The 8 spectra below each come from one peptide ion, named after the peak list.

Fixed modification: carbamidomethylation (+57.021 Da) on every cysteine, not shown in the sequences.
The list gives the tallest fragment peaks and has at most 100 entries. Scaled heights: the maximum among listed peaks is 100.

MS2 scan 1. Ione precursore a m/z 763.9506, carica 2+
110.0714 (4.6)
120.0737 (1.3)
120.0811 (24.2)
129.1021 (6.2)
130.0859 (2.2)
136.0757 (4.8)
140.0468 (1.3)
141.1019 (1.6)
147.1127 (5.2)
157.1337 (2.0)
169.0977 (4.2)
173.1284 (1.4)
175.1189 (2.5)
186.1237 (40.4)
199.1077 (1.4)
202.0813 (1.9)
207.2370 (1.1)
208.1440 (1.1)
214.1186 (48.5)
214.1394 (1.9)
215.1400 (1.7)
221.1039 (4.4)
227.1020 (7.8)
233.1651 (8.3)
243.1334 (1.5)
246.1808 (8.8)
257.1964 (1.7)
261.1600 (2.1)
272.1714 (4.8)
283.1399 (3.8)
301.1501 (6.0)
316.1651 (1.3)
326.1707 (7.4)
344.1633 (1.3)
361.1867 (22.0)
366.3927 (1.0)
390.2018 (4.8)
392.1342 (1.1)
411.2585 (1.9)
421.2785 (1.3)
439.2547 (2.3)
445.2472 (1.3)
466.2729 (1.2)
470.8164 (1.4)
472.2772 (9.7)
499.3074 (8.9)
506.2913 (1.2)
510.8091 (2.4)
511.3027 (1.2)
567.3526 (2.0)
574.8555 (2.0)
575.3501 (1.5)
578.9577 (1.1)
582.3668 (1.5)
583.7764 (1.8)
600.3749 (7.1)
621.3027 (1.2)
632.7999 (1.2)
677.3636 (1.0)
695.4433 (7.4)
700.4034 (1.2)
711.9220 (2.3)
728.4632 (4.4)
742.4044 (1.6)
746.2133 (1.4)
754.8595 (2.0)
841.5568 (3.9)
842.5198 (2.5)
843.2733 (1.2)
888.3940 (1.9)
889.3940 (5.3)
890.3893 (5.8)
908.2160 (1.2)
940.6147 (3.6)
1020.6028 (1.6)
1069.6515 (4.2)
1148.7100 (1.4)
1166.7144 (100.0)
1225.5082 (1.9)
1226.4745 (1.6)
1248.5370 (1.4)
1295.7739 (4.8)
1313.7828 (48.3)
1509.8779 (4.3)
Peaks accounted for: 147.1127 y1 +K, 246.1808 y2 +V, 472.2772 y4 +PE, 600.3749 y5 +K, 728.4632 y6 +K, 841.5568 y7 +L, 421.2785 y7(2+), 940.6147 y8 +V, 470.8164 y8(2+), 1069.6515 y9 +E, 1166.7144 y10 +P, 1313.7828 y11 +F, 214.1186 b2 +NV, 361.1867 b3 +F, 129.1021 y1-H2O, 130.0859 y1-NH3, 582.3668 y5-H2O, 1148.7100 y10-H2O, 574.8555 y10-H2O(2+), 575.3501 y10-NH3(2+), 1295.7739 y11-H2O, 344.1633 b3-NH3, 186.1237 a2, 199.1077 int PE-CO, 227.1020 int PE, 257.1964 int KK, 326.1707 int PEV, 439.2547 int PEVL, 567.3526 int PEVLK, 695.4433 int PEVLKK, 120.0811 F immonium
Putative IDs:
* NVFPEVLKKPEVK	almost certain, 99%
Modified residues: none; Chemical formula: C72H119N17O19; Taxon: Nematostella vectensis; Precursor neutral mass: 1525.887 Da

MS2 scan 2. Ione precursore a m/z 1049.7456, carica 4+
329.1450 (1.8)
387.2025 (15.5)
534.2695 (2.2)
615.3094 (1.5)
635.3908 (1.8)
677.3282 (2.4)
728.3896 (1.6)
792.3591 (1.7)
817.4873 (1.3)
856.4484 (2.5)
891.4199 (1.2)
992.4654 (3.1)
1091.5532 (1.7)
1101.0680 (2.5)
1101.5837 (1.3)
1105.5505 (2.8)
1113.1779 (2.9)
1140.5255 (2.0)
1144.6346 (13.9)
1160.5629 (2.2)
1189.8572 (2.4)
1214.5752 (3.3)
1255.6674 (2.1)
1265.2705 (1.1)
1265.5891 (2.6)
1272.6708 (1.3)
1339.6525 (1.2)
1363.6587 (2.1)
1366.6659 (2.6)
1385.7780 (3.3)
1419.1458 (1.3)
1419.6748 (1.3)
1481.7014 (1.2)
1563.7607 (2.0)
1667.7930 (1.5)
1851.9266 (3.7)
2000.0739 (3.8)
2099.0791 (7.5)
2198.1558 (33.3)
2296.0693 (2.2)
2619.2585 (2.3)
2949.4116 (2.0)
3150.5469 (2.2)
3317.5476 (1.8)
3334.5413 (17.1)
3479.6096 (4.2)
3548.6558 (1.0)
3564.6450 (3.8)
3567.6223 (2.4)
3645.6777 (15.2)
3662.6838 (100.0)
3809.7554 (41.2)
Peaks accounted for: 677.3282 y5, 792.3591 y6 +D, 891.4199 y7 +V, 992.4654 y8 +T, 1105.5505 y9 +L, 1366.6659 y11 +NF, 1481.7014 y12 +D, 1851.9266 y15 +KNK, 3334.5413 y29, 1667.7930 y29(2+), 3662.6838 y33, 3809.7554 y34 +F, 387.2025 b3 +SWI, 534.2695 b4 +F, 3317.5476 y29-NH3, 3548.6558 y32-NH3, 3645.6777 y33-NH3, 329.1450 int PSGS
Putative IDs:
* SWIFPSGSPSSGEAEHLMTEVDKNKDNFLTVDEIMER	highly likely, 90%
Modified residues: none; Chemical formula: C182H279N47O63S2; Taxon: Nematostella vectensis; Precursor neutral mass: 4194.953 Da

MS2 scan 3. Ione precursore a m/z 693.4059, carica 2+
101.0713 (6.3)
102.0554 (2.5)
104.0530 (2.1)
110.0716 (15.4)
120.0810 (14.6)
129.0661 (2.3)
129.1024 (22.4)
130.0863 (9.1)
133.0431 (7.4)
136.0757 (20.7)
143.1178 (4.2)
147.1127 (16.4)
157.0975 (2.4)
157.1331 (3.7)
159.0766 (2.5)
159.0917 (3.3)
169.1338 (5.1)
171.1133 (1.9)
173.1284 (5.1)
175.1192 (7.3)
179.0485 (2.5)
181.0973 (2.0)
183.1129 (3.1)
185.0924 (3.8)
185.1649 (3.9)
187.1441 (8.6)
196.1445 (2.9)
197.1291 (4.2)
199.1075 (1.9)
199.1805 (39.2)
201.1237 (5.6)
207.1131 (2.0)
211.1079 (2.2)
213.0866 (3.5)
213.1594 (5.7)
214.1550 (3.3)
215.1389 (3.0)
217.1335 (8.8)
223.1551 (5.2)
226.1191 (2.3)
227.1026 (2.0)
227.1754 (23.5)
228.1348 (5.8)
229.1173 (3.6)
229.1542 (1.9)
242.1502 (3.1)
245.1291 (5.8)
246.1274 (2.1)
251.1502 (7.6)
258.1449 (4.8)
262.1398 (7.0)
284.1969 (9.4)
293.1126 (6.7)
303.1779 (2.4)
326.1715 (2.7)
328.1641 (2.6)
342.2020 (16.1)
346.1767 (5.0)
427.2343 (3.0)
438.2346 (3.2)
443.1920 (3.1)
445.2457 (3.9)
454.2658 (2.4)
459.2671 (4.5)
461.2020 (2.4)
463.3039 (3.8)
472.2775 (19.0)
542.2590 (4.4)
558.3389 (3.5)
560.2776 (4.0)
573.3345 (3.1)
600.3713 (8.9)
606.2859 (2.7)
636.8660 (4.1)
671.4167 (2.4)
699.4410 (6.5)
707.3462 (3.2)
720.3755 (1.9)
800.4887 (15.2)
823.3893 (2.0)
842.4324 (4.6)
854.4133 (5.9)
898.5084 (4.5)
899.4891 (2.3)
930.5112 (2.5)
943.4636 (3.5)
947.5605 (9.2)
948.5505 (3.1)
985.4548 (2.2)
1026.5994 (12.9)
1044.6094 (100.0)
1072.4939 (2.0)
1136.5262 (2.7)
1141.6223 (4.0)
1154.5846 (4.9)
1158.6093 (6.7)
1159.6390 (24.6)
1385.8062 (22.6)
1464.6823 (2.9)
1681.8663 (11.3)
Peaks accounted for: 147.1127 y1 +K, 262.1398 y2 +D, 472.2775 y4 +PI, 600.3713 y5 +K, 699.4410 y6 +V, 800.4887 y7 +T, 947.5605 y8 +F, 1044.6094 y9 +P, 1159.6390 y10 +D, 636.8660 y11(2+) +L, 227.1754 b2 +IL, 342.2020 b3 +D, 129.1024 y1-H2O, 130.0863 y1-NH3, 454.2658 y4-H2O, 1026.5994 y9-H2O, 1141.6223 y10-H2O, 199.1805 a2, 1385.8062 precursor, 173.1284 int TV-CO, 183.1129 int TV-H2O, 185.0924 int DP-CO, 201.1237 int TV, 213.0866 int DP, 217.1335 int PF-CO, 229.1173 int LD, 245.1291 int PF, 326.1715 int LDP, 328.1641 int PFT-H2O, 346.1767 int PFT, 445.2457 int PFTV, 461.2020 int DPFT, 120.0810 F immonium
Putative IDs:
* ILDPFTVKPIDK	almost certain, 99%
Modified residues: none; Chemical formula: C66H108N14O18; Precursor neutral mass: 1384.797 Da

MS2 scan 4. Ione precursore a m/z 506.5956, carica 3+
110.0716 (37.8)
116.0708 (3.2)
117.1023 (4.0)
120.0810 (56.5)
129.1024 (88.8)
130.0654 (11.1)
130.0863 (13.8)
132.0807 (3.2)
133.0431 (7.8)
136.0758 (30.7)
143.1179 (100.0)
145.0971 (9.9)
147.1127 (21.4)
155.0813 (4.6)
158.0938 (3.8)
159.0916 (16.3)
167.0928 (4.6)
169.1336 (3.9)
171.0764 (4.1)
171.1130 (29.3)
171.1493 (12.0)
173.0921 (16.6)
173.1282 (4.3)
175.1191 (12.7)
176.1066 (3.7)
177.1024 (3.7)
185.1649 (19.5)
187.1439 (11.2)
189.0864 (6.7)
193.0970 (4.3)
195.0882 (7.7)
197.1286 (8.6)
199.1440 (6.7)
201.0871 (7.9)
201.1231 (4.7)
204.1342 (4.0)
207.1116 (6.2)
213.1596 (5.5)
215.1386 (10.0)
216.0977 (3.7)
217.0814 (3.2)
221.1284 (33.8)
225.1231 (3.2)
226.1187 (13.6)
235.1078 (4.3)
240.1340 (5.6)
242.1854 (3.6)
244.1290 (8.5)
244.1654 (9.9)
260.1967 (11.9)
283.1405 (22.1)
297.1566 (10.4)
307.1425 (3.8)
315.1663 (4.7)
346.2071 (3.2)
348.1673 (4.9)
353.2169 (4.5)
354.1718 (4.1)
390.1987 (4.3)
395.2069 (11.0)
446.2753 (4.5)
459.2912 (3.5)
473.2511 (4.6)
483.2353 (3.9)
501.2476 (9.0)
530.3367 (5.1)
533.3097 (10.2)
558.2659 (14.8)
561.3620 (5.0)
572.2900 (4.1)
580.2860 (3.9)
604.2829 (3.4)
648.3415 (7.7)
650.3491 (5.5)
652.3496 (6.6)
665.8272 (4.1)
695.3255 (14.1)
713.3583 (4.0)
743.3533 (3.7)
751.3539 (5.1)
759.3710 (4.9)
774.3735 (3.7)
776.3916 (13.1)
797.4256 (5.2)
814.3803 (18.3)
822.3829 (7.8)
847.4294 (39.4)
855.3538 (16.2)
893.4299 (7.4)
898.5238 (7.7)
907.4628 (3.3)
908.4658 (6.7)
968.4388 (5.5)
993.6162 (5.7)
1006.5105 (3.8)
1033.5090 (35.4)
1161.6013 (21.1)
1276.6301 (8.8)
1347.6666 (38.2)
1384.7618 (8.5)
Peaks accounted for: 147.1127 y1 +K, 260.1967 y2 +L, 446.2753 y3 +W, 533.3097 y4 +S, 776.3916 y6 +QD, 847.4294 y7 +A, 1033.5090 y8 +W, 1161.6013 y9 +K, 1276.6301 y10 +D, 1347.6666 y11 +A, 171.1130 b2 +AV, 129.1024 y1-H2O, 130.0863 y1-NH3, 242.1854 y2-H2O, 759.3710 y6-NH3, 665.8272 y11-NH3(2+), 968.4388 b9-NH3, 143.1179 a2, 315.1663 int ADK, 501.2476 int ADKW, 159.0916 W immonium
Putative IDs:
* AVADKWAQDSWLK	almost certain, 99%
Modified residues: none; Chemical formula: C70H104N18O20; Taxon: Nematostella vectensis; Precursor neutral mass: 1516.765 Da

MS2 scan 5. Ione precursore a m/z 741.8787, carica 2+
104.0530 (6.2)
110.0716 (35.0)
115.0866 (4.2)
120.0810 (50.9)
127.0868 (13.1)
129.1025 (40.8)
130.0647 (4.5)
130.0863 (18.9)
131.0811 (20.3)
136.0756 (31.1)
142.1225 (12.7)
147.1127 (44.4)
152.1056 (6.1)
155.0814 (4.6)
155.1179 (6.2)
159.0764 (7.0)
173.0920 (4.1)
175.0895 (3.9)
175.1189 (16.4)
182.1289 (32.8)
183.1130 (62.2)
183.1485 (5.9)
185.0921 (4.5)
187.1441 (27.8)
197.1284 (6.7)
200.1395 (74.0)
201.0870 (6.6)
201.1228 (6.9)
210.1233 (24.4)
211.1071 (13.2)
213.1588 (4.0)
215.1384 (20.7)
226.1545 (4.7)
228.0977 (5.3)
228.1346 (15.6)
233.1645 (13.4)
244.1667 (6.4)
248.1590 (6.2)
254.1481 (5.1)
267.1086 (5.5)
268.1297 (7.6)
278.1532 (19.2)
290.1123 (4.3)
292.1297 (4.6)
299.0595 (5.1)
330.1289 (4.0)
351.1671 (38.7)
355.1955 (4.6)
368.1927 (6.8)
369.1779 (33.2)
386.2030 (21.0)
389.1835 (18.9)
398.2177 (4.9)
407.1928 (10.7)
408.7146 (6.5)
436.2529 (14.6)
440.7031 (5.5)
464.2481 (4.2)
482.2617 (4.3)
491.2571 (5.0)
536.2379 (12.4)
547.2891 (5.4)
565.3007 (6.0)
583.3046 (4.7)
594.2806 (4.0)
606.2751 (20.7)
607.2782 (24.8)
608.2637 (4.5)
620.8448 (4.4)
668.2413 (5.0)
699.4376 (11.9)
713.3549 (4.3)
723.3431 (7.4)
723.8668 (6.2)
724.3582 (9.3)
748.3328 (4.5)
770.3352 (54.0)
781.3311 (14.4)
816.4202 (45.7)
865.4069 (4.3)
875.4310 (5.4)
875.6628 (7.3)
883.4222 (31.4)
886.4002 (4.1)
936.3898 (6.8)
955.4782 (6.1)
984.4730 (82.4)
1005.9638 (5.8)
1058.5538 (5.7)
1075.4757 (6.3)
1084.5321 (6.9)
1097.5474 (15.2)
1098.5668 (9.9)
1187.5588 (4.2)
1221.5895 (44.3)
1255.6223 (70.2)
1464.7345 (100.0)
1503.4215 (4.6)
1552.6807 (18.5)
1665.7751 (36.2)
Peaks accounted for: 147.1127 y1 +K, 278.1532 y2 +M, 407.1928 y3 +E, 536.2379 y4 +E, 607.2782 y5 +A, 770.3352 y6 +Y, 883.4222 y7 +I, 984.4730 y8 +T, 1097.5474 y9 +I, 1255.6223 y11 +GT, 228.1346 b2 +QV, 386.2030 b4 +GT, 129.1025 y1-H2O, 130.0863 y1-NH3, 389.1835 y3-H2O, 865.4069 y7-H2O, 210.1233 b2-H2O, 211.1071 b2-NH3, 268.1297 b3-NH3, 368.1927 b4-H2O, 369.1779 b4-NH3, 482.2617 b5-NH3, 583.3046 b6-NH3, 1058.5538 b10-H2O, 200.1395 a2, 131.0811 int GT-CO, 159.0764 int GT, 173.0920 int AE-CO, 187.1441 int TI-CO, 197.1284 int TI-H2O, 201.0870 int AE, 215.1384 int TI, 330.1289 int AEE, 104.0530 M immonium, 136.0756 Y immonium
Putative IDs:
* QVGTITIYAEEMK	almost certain, 99%
Modified residues: none; Chemical formula: C65H107N15O22S; Taxon: Nematostella vectensis; Precursor neutral mass: 1481.743 Da

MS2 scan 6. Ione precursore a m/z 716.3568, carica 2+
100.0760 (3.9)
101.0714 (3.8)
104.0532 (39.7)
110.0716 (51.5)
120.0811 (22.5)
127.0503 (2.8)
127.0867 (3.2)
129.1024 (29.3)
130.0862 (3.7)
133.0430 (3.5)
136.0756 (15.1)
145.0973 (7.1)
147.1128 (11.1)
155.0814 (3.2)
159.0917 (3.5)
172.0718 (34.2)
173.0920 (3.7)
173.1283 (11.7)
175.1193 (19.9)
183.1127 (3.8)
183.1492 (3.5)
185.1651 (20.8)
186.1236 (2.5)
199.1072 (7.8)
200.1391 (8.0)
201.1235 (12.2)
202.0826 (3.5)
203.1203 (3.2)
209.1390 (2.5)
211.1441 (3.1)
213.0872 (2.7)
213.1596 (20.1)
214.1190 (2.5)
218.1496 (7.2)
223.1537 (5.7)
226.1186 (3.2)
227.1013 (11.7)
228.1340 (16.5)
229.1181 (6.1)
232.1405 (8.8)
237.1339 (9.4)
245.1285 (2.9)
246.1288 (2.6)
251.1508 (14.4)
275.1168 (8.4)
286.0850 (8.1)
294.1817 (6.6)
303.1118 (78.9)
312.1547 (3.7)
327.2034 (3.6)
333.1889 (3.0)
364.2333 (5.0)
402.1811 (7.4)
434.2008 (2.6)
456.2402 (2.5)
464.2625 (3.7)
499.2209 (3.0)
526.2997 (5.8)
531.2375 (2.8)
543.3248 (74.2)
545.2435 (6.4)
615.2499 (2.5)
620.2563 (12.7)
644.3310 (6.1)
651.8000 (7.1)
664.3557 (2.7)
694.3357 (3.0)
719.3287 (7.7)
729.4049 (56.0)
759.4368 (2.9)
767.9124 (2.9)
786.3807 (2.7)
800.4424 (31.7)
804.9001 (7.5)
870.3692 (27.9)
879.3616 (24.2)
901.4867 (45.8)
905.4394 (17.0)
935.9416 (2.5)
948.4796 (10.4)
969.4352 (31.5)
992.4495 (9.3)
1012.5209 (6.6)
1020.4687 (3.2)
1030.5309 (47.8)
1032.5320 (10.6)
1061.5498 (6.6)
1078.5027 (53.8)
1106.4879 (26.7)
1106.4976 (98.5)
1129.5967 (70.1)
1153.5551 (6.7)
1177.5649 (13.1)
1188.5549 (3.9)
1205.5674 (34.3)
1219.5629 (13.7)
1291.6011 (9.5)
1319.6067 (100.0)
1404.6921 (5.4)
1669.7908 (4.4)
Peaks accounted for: 175.1193 y1 +R, 232.1405 y2 +G, 333.1889 y3 +T, 543.3248 y5 +PI, 729.4049 y6 +W, 800.4424 y7 +A, 901.4867 y8 +T, 1030.5309 y9 +E, 1129.5967 y10 +V, 172.0718 b2 +NG, 303.1118 b3 +M, 402.1811 b4 +V, 526.2997 y5-NH3, 1012.5209 y9-H2O, 286.0850 b3-NH3, 615.2499 b6-NH3, 275.1168 a3, 104.0532 M immonium, 159.0917 W immonium
Putative IDs:
* NGMVETAWPITGR	almost certain, 99%
Modified residues: none; Chemical formula: C62H98N18O19S; Taxon: Nematostella vectensis; Precursor neutral mass: 1430.699 Da

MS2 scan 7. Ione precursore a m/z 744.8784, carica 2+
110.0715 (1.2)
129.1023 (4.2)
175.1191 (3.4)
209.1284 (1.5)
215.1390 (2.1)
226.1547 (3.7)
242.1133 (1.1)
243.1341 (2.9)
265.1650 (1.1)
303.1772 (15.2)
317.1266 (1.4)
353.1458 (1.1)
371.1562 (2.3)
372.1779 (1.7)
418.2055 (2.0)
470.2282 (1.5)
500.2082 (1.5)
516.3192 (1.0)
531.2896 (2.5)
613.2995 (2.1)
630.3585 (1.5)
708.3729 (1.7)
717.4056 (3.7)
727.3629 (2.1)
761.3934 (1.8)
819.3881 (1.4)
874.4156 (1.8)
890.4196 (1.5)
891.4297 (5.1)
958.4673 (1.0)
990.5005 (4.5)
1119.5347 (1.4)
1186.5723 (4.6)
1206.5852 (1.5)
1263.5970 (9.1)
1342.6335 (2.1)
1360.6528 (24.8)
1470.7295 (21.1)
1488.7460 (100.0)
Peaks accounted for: 175.1191 y1 +R, 303.1772 y3 +AG, 418.2055 y4 +D, 531.2896 y5 +I, 630.3585 y6 +V, 891.4297 y8 +NM[+15.9949], 990.5005 y9 +V, 1119.5347 y10 +E, 1206.5852 y11 +S, 1263.5970 y12 +G, 1360.6528 y13 +P, 226.1547 b2 +KP, 958.4673 b9, 1186.5723 b11 +ID, 874.4156 y8-NH3, 1342.6335 y13-H2O, 209.1284 b2-NH3, 265.1650 b3-H2O, 1488.7460 precursor, 242.1133 int PGS, 371.1562 int PGSE
Putative IDs:
* KPGSEVNM[+15.9949]VIDAGR	almost certain, 99%
Modified residues: oxidation on M8; Chemical formula: C61H105N19O22S; Taxon: Nematostella vectensis; Precursor neutral mass: 1487.742 Da

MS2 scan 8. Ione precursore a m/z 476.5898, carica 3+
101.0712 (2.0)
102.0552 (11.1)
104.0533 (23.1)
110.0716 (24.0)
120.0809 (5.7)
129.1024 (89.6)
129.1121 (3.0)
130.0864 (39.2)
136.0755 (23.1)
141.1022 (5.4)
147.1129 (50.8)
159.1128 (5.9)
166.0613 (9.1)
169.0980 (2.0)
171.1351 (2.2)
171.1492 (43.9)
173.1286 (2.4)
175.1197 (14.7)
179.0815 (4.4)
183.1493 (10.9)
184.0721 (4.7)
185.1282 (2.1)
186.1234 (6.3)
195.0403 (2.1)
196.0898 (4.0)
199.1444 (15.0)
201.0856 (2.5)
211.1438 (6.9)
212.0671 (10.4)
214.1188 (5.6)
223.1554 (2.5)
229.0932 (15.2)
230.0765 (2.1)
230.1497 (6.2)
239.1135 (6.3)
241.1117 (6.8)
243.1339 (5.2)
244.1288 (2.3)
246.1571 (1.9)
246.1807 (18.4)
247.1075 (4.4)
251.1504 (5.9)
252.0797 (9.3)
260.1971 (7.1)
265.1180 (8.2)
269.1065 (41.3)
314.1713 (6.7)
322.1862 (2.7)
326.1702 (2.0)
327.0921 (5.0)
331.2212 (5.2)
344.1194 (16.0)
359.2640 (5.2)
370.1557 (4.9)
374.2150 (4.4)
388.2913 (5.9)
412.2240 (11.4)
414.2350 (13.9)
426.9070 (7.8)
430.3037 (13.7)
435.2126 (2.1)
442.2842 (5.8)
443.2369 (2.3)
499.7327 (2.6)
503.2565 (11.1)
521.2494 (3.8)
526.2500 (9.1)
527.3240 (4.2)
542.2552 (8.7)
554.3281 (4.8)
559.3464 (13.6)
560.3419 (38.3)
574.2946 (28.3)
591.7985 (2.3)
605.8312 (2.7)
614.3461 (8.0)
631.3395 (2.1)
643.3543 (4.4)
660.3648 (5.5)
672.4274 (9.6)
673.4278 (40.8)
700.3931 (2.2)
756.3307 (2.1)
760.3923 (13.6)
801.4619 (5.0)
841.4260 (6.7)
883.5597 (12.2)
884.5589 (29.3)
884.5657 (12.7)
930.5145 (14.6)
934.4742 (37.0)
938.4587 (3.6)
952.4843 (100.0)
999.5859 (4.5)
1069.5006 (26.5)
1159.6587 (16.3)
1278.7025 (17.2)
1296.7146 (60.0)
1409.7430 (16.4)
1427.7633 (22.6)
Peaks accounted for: 147.1129 y1 +K, 246.1807 y2 +V, 359.2640 y3 +L, 430.3037 y4 +A, 559.3464 y5 +E, 672.4274 y6 +L, 801.4619 y7 +E, 930.5145 y8 +E, 1159.6587 y10 +TK, 1296.7146 y11 +H, 269.1065 b2 +MH, 370.1557 b3 +T, 756.3307 b6 +KEE, 435.2126 b7(2+) +L, 499.7327 b8(2+) +E, 1069.5006 b9 +A, 591.7985 b10(2+) +L, 129.1024 y1-H2O, 130.0864 y1-NH3, 1278.7025 y11-H2O, 526.2500 b9-H2O(2+), 241.1117 a2, 1427.7633 precursor, 314.1713 int LEA, 102.0552 E immonium, 104.0533 M immonium, 110.0716 H immonium
Putative IDs:
* MHTKEELEALVK	almost certain, 99%
Modified residues: none; Chemical formula: C62H106N16O20S; Taxon: Nematostella vectensis; Precursor neutral mass: 1426.748 Da

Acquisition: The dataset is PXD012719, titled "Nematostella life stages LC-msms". Organism: Nematostella vectensis. Protein cleavage by trypsin. Acquisition was done on Q Exactive. The peak lists were processed by MaxQuant, which moves fragments of known charge to their 1+ m/z.